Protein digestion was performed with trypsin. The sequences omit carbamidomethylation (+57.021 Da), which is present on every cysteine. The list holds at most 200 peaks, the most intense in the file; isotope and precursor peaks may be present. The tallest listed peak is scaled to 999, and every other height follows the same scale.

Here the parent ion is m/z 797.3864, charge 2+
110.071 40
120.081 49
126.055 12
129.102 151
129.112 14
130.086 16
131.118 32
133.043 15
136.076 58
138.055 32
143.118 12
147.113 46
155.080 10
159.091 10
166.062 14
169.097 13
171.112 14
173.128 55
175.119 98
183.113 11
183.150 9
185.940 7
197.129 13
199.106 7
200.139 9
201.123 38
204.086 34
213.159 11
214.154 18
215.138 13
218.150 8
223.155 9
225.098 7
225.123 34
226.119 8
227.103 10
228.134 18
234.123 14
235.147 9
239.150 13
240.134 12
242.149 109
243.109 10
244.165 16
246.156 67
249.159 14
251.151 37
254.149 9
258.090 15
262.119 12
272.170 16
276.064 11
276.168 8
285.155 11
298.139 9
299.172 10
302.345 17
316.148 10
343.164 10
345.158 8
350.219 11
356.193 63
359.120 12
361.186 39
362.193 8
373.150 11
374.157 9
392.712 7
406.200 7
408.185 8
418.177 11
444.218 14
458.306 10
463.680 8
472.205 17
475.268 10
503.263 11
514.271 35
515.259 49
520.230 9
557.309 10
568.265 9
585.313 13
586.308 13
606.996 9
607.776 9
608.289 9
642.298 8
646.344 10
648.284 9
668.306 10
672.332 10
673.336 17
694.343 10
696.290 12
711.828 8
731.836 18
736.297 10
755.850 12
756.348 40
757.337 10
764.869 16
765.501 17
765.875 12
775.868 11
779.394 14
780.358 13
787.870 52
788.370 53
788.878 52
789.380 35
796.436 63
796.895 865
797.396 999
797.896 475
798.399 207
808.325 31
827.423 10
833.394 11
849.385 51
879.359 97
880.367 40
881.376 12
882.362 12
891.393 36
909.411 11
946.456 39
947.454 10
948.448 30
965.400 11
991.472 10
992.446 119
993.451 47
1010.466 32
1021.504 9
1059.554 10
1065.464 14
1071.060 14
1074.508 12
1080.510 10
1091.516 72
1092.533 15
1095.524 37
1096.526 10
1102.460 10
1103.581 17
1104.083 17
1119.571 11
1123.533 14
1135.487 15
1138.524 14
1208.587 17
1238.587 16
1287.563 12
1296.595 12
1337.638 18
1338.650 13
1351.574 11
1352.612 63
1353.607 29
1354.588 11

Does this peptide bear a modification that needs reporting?
No, none.

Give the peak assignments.
129.102  y1-H2O
992.446  y9
242.149  b2
879.359  y8
1091.516  y10
1352.612  y12
356.193  b3
120.081  F immonium
993.451  y9 isotope
147.113  y1
880.367  y8 isotope
361.186  internal NFV
225.123  b2-NH3
808.325  y7
1353.607  y12 isotope
214.154  a2
731.836  y13-H2O 2+
1238.587  y11
130.086  y1-NH3
133.043  C(cam) immonium
881.376  y8 2nd isotope
503.263  b4
668.306  y12-NH3 2+
475.268  a4
520.230  y5
362.193  internal NFV isotope
345.158  internal IAC

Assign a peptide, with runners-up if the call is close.
IQNFVIACQNGDSK
ID confidence: 99%
Next best: nothing close

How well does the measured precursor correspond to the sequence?
From the calculated m/z, 797.3881, an error of -2.2 ppm follows.

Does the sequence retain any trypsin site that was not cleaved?
No missed sites.

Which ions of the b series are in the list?
b2, b3 and b4.

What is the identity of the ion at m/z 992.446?
Identity of m/z 992.446: y9 - the last 9 residues (IACQNGDSK), charge 1+.